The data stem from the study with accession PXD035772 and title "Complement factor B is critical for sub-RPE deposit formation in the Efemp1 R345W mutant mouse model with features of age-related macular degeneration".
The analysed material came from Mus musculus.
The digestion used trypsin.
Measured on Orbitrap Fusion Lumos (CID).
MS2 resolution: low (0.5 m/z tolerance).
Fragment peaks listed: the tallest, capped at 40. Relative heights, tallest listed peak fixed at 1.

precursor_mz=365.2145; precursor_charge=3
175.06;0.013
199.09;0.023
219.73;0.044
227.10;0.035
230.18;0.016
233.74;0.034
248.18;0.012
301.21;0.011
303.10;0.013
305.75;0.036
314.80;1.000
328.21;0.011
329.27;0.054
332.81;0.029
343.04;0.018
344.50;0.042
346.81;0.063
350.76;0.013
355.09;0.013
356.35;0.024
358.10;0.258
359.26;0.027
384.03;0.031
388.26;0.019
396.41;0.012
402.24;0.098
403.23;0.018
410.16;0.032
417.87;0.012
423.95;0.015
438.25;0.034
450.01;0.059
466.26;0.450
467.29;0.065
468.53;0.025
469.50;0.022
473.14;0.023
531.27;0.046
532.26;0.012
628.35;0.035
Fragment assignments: 233.74 b(2)²⁺, 314.80 y(5)²⁺, 329.27 b(1), 346.81 b(4)²⁺, 402.24 y(3), 403.23 y(3) 13C, 438.25 a(2), 466.26 b(2), 467.29 b(2) 13C, 531.27 y(4), 532.26 y(4) 13C, 628.35 y(5)
Candidate: [TMT6plex]-VHPEVQR
Conf.: secure
Mods: a TMT 6/10/11-plex tag on the N-terminus; Formula: C45[13C]4H81N14[15N]O13; Error: -2.4 ppm; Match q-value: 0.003; Taxon: Mus musculus; Neutral mass: 1092.622 Da